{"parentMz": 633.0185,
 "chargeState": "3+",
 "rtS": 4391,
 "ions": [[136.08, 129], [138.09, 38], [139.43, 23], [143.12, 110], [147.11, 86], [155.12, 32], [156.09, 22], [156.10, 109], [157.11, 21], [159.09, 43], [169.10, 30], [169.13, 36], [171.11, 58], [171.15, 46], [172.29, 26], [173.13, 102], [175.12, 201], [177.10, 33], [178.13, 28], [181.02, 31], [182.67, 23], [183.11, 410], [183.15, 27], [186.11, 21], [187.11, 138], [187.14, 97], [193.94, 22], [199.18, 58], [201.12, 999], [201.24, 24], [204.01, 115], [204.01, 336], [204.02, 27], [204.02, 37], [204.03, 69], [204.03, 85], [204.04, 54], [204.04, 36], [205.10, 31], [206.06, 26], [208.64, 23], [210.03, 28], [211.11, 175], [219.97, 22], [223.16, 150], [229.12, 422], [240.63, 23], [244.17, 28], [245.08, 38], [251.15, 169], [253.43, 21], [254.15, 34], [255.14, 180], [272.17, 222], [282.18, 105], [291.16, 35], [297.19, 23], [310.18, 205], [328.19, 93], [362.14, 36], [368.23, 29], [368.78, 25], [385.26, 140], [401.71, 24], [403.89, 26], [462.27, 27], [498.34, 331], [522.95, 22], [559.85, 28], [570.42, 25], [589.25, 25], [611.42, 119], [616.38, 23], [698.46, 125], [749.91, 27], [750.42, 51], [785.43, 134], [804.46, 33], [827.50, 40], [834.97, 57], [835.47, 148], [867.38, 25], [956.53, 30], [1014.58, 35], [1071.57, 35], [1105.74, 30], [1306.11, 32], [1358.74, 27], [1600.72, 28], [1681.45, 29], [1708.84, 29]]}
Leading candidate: EVVAGTIRDEESIILPR
Confidence: almost certain, 99%
Elemental formula: C82H141N23O28 | Calculated mass: 1896.0316 Da | Intensity explained: 50% | Backbone bonds with an ion: 12 of 16 | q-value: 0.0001
Annotation: int VA-CO (143.12), y1-H2O (157.11), int VA (171.11), y1 (175.12), a2 (201.12), b2-H2O (211.11), b2 (229.12), int DE (245.08), y2-NH3 (255.14), y2 (272.17), b3-H2O (310.18), b3 (328.19), y3-NH3 (368.23), y3 (385.26), y4 (498.34), y5 (611.42), y6 (698.46), y13^2+ (749.91), y14^2+ (785.43), y7 (827.50), y15^2+ (834.97), y8 (956.53), y9 (1071.57)

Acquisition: The digesting enzyme was trypsin. The spectra were recorded on Q Exactive.